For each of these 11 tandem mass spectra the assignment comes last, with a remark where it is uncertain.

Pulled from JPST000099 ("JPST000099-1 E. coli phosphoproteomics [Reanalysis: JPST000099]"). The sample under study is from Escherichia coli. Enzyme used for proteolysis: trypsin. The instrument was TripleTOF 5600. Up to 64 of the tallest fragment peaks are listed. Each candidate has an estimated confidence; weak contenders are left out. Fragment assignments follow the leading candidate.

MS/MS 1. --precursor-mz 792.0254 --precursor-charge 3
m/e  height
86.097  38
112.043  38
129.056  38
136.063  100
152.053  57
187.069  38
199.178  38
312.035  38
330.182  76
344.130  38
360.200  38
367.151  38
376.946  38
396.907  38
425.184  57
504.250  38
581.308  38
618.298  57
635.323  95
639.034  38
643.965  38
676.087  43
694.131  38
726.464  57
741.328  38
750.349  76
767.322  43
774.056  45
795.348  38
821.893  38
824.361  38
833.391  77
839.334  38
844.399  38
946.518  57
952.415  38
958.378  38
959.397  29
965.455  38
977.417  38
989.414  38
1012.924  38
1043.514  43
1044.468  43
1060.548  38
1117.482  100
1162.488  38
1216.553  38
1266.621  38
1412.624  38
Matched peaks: 360.200 -> y3, 635.323 -> y5, 750.349 -> y6, 1044.468 -> y8, 989.414 -> b9, 1117.482 -> b10, 1216.553 -> b11, 618.298 -> y5-NH3, 833.391 -> y7-H3PO4, 330.182 -> b3-H2O, 86.097 -> imm(L/I)
Sequences that fit: {"FSLPDQDGEQVNLT(ph)DFQGQR": "90%"}
Precursor error: +11.3 ppm | From protein: Putative peroxiredoxin bcp (bcp, P0AE54) | Residues: 13-32 | Species: Escherichia coli | Stretches of unproven order: F1-E9, L13-T14, F16-Q17, G18-R20

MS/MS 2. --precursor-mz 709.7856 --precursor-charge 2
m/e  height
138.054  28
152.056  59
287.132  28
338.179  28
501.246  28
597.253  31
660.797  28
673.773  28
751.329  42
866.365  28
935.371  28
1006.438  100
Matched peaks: 338.179 -> y2, 501.246 -> y3, 751.329 -> y5, 866.365 -> y6, 935.371 -> y7-H3PO4, 1006.438 -> y8-H3PO4, 660.797 -> precursor-H3PO4++
Sequences that fit: {"VSQAS(ph)DSYYYR": "95%"}
Precursor error: +1.1 ppm | From protein: Protein ElaB (elaB, P0AEH7) | Residues: 54-64 | Species: Escherichia coli | Stretches of unproven order: V1-S5, S7-Y8, Y10-R11

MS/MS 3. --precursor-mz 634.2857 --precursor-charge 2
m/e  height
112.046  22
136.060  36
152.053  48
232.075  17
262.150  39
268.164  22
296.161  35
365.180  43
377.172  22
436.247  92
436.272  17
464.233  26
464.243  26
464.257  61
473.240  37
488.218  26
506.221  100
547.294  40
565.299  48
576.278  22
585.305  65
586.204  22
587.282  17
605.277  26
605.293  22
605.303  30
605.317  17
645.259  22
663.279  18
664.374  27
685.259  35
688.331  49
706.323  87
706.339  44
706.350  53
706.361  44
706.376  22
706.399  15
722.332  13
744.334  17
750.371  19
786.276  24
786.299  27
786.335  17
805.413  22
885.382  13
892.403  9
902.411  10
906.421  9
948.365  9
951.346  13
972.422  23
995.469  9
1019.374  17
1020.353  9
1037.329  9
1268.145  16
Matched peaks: 262.150 -> y2, 377.172 -> y3, 506.221 -> y4, 605.293 -> y5, 706.339 -> y6, 805.413 -> y7, 972.422 -> y8, 296.161 -> b3, 663.279 -> b6, 488.218 -> y4-H2O, 587.282 -> y5-H2O, 688.331 -> y6-H2O, 473.240 -> y9-H3PO4++, 365.180 -> b4-H3PO4, 464.257 -> b5-H3PO4, 565.299 -> b6-H3PO4, 645.259 -> b6-H2O, 664.374 -> b7-H3PO4, 744.334 -> b7-H2O, 995.469 -> b10-H3PO4, 268.164 -> a3
Sequences that fit: {"(pyro)-QLAS(ph)VTVEDSR": "98%"}
Precursor error: +5.9 ppm | From protein: Ribosome-recycling factor (frr, P0A807) | Residues: 53-63 | Species: Escherichia coli | Stretches of unproven order: Q1-A3, S10-R11

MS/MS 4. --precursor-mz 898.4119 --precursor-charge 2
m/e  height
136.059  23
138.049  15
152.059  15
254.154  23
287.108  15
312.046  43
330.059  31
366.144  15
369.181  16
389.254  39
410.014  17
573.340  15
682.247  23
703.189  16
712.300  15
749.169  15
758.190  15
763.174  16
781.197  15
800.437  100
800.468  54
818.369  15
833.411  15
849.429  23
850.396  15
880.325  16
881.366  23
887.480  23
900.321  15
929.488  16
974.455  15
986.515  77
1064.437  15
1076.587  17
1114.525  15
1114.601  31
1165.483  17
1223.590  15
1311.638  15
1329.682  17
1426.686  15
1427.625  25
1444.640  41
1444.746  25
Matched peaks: 389.254 -> y3, 800.437 -> y6, 929.488 -> y7, 986.515 -> y8, 682.247 -> b6, 1311.638 -> y11-H2O, 1426.686 -> y12-H2O, 254.154 -> b3-H3PO4, 369.181 -> b4-H3PO4, 849.429 -> precursor-H3PO4++
Sequences that fit: {"S(ph)ALDSQQGEPWQTIR": "70%", "SALDS(ph)QQGEPWQTIR": "25%"}
From protein: Mannose-6-phosphate isomerase (manA, P00946) | Residues: 204-218 | Species: Escherichia coli

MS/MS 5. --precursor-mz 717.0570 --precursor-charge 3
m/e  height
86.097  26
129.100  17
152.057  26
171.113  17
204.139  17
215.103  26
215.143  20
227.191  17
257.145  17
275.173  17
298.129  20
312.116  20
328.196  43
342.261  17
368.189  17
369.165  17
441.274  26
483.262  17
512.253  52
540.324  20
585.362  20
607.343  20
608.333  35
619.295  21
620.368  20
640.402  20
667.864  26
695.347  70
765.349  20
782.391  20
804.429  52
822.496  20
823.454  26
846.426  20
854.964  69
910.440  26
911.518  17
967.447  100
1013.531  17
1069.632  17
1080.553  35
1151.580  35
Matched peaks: 695.347 -> y7, 782.391 -> y8, 910.440 -> y10, 967.447 -> y11, 1080.553 -> y12, 1151.580 -> y13, 804.429 -> y18++, 854.964 -> y19++, 215.103 -> b2, 441.274 -> b4, 1069.632 -> b11, 620.368 -> b13++, 765.349 -> y8-NH3, 846.426 -> y19-NH3++, 171.113 -> LG internal, 86.097 -> imm(L/I)
Sequences that fit: {"VDIITGTLGKALGGASGGYTAAR": "90%"}
Precursor error: -2.2 ppm | From protein: 2-amino-3-ketobutyrate coenzyme A ligase (kbl, P0AB78) | Residues: 235-257 | Species: Escherichia coli | Stretches of unproven order: V1-D2, G6-K10, G14-A15, G17-R23

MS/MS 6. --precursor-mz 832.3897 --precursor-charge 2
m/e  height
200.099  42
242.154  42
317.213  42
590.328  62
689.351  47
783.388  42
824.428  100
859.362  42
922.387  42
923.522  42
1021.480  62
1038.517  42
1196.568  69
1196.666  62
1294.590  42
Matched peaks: 317.213 -> y3, 1021.480 -> y9, 1294.590 -> y12, 242.154 -> b3, 590.328 -> y6-H3PO4, 824.428 -> y8-H3PO4, 1038.517 -> y10-H3PO4, 783.388 -> precursor-H3PO4++
Sequences that fit: {"GLAQGTDVSFGS(ph)FGLK": "80%", "GLAQGTDVS(ph)FGSFGLK": "5%"}
From protein: Large ribosomal subunit protein uL16 (rplP, P0ADY9) | Residues: 19-34 | Species: Escherichia coli

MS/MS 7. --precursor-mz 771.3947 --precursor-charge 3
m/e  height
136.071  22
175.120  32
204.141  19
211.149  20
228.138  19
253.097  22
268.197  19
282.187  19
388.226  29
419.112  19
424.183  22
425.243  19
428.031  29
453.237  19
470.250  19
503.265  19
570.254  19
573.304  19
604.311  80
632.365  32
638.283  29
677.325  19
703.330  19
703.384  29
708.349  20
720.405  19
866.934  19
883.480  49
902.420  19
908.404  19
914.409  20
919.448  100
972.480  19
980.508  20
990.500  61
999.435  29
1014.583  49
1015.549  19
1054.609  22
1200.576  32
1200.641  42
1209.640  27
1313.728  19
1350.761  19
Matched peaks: 175.120 -> y1, 503.265 -> y4, 604.311 -> y5, 703.384 -> y6, 990.500 -> y9, 1200.641 -> y11, 1313.728 -> y12, 972.480 -> y9-H2O, 1014.583 -> b9-H3PO4, 253.097 -> a2, 282.187 -> PIA internal
Sequences that fit: {"T(ph)VINQVTYLPIASEVTDVNR": "60%", "TVINQVT(ph)YLPIASEVTDVNR": "25%"}
From protein: Periplasmic oligopeptide-binding protein OppA (oppA, P23843) | Residues: 242-261 | Species: Escherichia coli

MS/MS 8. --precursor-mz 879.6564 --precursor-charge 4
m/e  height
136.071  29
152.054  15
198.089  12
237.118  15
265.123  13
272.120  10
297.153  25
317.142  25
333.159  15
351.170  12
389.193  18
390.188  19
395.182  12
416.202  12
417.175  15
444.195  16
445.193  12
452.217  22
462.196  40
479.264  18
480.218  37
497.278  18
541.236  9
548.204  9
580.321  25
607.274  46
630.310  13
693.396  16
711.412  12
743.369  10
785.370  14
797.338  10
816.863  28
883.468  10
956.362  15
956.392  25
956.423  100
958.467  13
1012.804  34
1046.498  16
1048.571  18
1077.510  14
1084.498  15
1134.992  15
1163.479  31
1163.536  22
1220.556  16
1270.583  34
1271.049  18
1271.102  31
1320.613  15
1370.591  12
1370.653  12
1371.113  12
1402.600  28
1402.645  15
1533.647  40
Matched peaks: 956.392 -> y8, 1084.498 -> y9, 1402.600 -> y12, 1533.647 -> y13, 816.863 -> y14++, 1134.992 -> y19++, 1163.479 -> y20++, 1370.591 -> y24++, 1012.804 -> y27+++, 480.218 -> b5, 1077.510 -> b11, 198.089 -> b3-H2O, 462.196 -> b5-H2O, 958.467 -> b10-H2O, 1320.613 -> b25-NH3++, 452.217 -> a5
Sequences that fit: {"GGTYTPAQTVTLGDETYQVMSAC(cam)KPHDC(cam)GSQR": "90%"}
Precursor error: +11.7 ppm | Stretches of unproven order: G1-T5, P6-Q8, T9-T11, D14-Q18, S21-C23, P25-R32

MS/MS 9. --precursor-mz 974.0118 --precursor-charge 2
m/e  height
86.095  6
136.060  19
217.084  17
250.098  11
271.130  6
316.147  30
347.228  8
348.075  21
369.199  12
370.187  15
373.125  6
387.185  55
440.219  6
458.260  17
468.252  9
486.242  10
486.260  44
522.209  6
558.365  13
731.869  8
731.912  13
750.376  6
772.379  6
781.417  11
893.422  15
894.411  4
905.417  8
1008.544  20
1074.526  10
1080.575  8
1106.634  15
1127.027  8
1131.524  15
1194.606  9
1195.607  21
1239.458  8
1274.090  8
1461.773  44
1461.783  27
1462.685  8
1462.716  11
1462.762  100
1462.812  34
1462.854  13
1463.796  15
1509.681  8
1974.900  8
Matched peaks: 558.365 -> y5, 1008.544 -> y9, 1194.606 -> y11, 1461.773 -> y14, 217.084 -> b2, 316.147 -> b3, 387.185 -> b4, 486.260 -> b5, 468.252 -> b5-H2O, 86.095 -> imm(L/I)
Sequences that fit: {"SEVAVPGIDASTFDGIIQK": "90%"}
Precursor error: +4.8 ppm | From protein: Peroxiredoxin OsmC (osmC, P0C0L2) | Residues: 102-120 | Species: Escherichia coli | Stretches of unproven order: S1-E2, P6-I8, D9-A10, S11-D14, G15-K19

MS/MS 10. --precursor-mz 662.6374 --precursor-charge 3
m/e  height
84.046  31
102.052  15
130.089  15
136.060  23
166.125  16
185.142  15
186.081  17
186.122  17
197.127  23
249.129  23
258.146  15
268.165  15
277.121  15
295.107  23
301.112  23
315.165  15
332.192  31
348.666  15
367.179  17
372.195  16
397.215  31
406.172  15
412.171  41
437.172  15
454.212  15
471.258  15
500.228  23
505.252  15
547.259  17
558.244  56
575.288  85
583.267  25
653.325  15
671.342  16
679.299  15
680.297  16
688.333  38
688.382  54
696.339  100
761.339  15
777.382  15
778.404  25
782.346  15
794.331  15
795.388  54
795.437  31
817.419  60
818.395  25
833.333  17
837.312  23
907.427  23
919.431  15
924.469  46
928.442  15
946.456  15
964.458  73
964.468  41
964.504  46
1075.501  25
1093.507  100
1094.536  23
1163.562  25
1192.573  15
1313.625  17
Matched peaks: 332.192 -> y3, 575.288 -> y5, 817.419 -> y7, 964.468 -> y8, 1093.507 -> y9, 547.259 -> y9++, 1192.573 -> y10, 295.107 -> b2, 130.089 -> y1-NH3, 258.146 -> y2-NH3, 315.165 -> y3-NH3, 558.244 -> y5-NH3, 671.342 -> y6-NH3, 946.456 -> y8-H2O, 1075.501 -> y9-H2O, 197.127 -> b2-H3PO4, 268.165 -> b3-H3PO4, 397.215 -> b4-H3PO4, 696.339 -> b7-H3PO4, 795.388 -> b8-H3PO4, 1313.625 -> b12-H3PO4, 301.112 -> QDG internal
Sequences that fit: {"T(ph)LAEGQNVEFEIQDGQK": "90%"}
Precursor error: +6.3 ppm | From protein: Cold shock-like protein CspC (cspC, P0A9Y8) | Residues: 43-59 | Species: Escherichia coli | Stretches of unproven order: T1-L2, A3-N7, E11-I12, Q13-D14, G15-K17

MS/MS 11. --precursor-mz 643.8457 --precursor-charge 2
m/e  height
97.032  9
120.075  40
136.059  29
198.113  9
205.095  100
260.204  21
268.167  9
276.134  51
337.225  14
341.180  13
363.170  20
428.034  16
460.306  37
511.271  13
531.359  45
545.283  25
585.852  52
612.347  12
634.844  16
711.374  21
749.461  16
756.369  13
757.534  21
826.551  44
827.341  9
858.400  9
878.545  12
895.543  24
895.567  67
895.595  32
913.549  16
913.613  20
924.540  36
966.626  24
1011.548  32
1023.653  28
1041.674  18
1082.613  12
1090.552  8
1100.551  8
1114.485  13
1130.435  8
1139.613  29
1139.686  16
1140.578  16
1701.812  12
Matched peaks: 460.306 -> y4, 531.359 -> y5, 1011.548 -> y9, 1139.613 -> y11, 205.095 -> b2, 276.134 -> b3, 363.170 -> b4, 1140.578 -> b11, 826.551 -> y8-H3PO4, 545.283 -> b6-H3PO4, 634.844 -> precursor-H2O++
Sequences that fit: {"FGASS(ph)LLASLLK": "98%"}
Precursor error: +6.6 ppm | From protein: Deoxyribose-phosphate aldolase (deoC, Q8XB36) | Residues: 235-246 | Species: Escherichia coli | Stretches of unproven order: S5-L7, S9-L11